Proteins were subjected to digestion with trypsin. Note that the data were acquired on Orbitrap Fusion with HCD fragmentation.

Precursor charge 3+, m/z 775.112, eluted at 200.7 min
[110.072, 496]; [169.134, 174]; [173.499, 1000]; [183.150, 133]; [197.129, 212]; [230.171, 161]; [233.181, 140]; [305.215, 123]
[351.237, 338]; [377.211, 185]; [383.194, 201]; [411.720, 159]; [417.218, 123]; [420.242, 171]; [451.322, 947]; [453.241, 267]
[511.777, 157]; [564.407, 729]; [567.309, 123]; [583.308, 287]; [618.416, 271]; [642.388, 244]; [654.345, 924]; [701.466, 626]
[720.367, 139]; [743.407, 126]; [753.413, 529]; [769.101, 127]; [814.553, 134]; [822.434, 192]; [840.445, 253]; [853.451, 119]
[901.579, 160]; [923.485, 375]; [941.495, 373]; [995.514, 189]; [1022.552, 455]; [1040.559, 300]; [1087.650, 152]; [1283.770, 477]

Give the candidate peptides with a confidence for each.
(tmtpro)-DYAVSTVPVADSLHLK(tmtpro)
How sure: 99%

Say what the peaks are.
H immonium (110.072), internal VP-CO (169.134), internal VP (197.129), intact tag (305.215), y3++ (351.237), internal PVAD (383.194), b1 (420.242), y1 (451.322), y2 (564.407), b2 (583.308), y9++ (642.388), b3 (654.345), y3 (701.466), b4 (753.413), y4 (814.553), b5-H2O (822.434), b5 (840.445), y5 (901.579), b6-H2O (923.485), b6 (941.495), b7-H2O (1022.552), b7 (1040.559), y7 (1087.650), y9 (1283.770)

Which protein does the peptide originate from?
N(G),N(G)-dimethylarginine dimethylaminohydrolase 1 (Ddah1, Q9CWS0), residues 160 to 175.

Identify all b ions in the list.
b1, b2, b3, b4, b5, b6 and b7.

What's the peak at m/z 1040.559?
m/z 1040.559: b7, the first 7 residues (DYAVSTV), charge 1+.